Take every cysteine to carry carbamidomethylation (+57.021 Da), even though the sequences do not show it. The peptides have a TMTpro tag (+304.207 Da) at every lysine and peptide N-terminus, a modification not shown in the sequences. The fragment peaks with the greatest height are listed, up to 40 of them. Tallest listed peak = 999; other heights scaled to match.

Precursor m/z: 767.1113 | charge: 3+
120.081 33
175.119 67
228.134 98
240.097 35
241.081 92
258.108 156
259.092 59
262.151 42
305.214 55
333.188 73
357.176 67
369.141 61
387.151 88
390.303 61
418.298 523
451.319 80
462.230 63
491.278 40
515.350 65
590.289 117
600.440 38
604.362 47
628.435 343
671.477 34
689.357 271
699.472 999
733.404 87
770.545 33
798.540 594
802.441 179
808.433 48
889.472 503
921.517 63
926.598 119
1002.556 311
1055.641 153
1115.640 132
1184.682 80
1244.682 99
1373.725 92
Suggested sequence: LPLAVQEELLSLVQEASR [confident]
Elemental formula: C96[13C]7H176N24[15N]2O32
Calculated mass: 2298.3120 Da
Error: +0.1 ppm
Matched intensity: 93%
Measured neutral mass: 2298.312 Da
Ions assigned: 175.12 = y1, 262.15 = y2, 333.19 = y3, 462.23 = y4, 590.29 = y5, 689.36 = y6, 802.44 = y7, 889.47 = y8, 1002.56 = y9, 1115.64 = y10, 1244.68 = y11, 1373.73 = y12, 418.30 = b1, 515.35 = b2, 628.44 = b3, 699.47 = b4, 798.54 = b5, 926.60 = b6, 1055.64 = b7, 1184.68 = b8, 390.30 = a1, 600.44 = a3, 671.48 = a4, 770.55 = a5, 228.13 = int VQ, 240.10 = int QE-H2O, 241.08 = int EE-H2O, 258.11 = int QE, 259.09 = int EE, 357.18 = int VQE, 369.14 = int QEE-H2O, 387.15 = int QEE, 305.21 = intact tag

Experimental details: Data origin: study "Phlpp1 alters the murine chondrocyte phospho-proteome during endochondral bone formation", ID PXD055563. organism=Mus musculus. Recorded for this sample: material: chondrocytes; extract: total protein (unenriched); fraction: 02. Protease for the digest: trypsin. The instrument used was Orbitrap Fusion Lumos.